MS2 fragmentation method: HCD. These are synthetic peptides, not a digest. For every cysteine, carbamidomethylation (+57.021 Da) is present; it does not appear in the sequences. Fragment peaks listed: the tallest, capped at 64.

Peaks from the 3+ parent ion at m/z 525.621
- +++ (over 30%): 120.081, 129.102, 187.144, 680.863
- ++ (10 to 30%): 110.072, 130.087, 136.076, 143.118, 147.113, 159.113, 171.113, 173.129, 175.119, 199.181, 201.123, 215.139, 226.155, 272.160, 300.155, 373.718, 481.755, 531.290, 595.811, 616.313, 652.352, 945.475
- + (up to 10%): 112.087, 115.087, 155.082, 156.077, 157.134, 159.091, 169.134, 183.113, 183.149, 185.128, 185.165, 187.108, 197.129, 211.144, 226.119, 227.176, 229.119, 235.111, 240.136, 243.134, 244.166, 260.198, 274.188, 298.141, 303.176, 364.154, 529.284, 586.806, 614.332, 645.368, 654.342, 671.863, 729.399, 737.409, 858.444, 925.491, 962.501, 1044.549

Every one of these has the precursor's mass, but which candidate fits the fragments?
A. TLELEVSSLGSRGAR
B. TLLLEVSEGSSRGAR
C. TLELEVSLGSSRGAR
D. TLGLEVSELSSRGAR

TLGLEVSELSSRGAR, listed as D. The b and y ions that match come to 5 for A, 5 for B, 5 for C and 12 for D.

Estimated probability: 99%
Peak labels: 175.12 -> y1 | 303.18 -> y3 | 373.72 -> y7^2 | 962.50 -> y9 | 481.76 -> y9^2 | 531.29 -> y10^2 | 595.81 -> y11^2 | 652.35 -> y12^2 | 680.86 -> y13^2 | 737.41 -> y14^2 | 215.14 -> b2 | 272.16 -> b3 | 529.28 -> y5-17 | 616.31 -> y6-17 | 729.40 -> y7-17 | 858.44 -> y8-17 | 945.48 -> y9-17 | 1044.55 -> y10-17 | 586.81 -> y11-18^2 | 671.86 -> y13-18^2 | 197.13 -> b2-18 | 187.14 -> a2 | 244.17 -> a3 | 143.12 -> internal LG-28 | 159.11 -> internal VS-28 | 171.11 -> internal LG | 173.13 -> internal LS-28 | 183.11 -> internal LS-18 | 187.11 -> internal VS | 201.12 -> internal LS | 229.12 -> internal EV | 243.13 -> internal LE | 300.16 -> internal GLE | 112.09 -> imm(R-17)